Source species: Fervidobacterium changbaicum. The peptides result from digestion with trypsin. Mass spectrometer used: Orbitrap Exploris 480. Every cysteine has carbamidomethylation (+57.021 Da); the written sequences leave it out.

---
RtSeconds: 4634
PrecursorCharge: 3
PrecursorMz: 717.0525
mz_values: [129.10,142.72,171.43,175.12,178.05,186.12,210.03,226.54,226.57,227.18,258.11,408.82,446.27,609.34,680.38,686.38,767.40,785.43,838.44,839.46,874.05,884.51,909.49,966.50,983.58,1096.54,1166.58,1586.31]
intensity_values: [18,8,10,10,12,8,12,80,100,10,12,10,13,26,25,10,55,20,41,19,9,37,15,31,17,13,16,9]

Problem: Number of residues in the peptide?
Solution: A total of 21 residues.

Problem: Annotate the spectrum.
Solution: 175.12 y(1), 446.27 y(4), 609.34 y(5), 680.38 y(6), 767.40 y(7), 838.44 y(8), 909.49 y(9), 966.50 y(10), 1166.58 y(12), 186.12 b(2), 785.43 b(7), 884.51 b(8), 983.58 b(9), 258.11 AEG internal

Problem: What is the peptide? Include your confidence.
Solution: GKINCIVVVAEGAASAYTVAR 99%

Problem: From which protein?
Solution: ATP-dependent 6-phosphofructokinase (pfkA, A0ABX5QTH5), residues 213 to 233.

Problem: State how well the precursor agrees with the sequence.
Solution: The error is -0.2 ppm, given a calculated m/z of 717.0527.

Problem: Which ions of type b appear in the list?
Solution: b2, b7, b8 and b9.

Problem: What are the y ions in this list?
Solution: y1, y4, y5, y6, y7, y8, y9, y10 and y12.